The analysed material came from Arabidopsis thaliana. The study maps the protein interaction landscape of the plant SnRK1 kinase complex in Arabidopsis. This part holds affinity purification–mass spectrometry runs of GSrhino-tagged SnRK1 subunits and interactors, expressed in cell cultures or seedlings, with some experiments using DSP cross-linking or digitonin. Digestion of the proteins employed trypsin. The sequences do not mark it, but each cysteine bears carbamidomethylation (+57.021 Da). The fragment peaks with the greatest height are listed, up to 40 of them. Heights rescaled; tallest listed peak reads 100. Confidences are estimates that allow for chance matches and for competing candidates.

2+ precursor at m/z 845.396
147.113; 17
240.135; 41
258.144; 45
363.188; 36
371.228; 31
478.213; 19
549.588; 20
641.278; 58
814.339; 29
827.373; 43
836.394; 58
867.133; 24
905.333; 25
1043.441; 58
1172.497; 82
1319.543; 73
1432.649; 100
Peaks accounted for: 147.113 -> y1 | 240.135 -> b2-H2O | 258.144 -> b2 | 363.188 -> y3 | 371.228 -> b3 | 478.213 -> y4 | 641.278 -> y5 | 827.373 -> y7 | 836.394 -> parent-H2O++ | 1043.441 -> y9 | 1172.497 -> y10 | 1319.543 -> y11 | 1432.649 -> y12
Peptide call: KELFETDSVYDSEK
Confidence: probable, 95%
Alternatives: none in contention
PTMs: none; Theoretical neutral mass: 1688.7781 Da; Cleavages seen: 9 of 13; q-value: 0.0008; Observed mass: 1688.777 Da